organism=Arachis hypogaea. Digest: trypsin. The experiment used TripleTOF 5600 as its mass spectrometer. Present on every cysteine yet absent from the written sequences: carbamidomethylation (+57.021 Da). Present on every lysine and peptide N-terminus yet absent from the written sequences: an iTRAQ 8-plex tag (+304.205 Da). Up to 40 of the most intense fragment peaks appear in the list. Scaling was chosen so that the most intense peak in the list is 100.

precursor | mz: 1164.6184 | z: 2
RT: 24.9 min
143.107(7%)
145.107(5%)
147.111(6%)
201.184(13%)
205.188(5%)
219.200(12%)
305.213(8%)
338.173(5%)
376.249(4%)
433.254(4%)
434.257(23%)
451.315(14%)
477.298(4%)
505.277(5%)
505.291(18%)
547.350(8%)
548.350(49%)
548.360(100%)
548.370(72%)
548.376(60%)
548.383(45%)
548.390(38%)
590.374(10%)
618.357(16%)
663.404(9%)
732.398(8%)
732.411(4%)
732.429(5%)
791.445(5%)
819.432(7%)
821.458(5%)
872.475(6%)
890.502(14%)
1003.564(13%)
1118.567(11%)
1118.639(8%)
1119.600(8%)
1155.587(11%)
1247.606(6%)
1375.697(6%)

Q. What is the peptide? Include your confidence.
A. EALNSALDEEMSADPK (confident)

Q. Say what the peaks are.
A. 305.213 (cleaved tag) | 434.257 (b1) | 451.315 (y1) | 477.298 (a2) | 505.291 (b2) | 548.370 (y2) | 590.374 (a3) | 663.404 (y3) | 732.411 (b4) | 821.458 (y5) | 872.475 (b6-H2O) | 890.502 (b6) | 1003.564 (b7) | 1155.587 (parent-H2O++)

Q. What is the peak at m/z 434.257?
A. Peak at m/z 434.257, assigned b1: the first residue (E), charge 1+.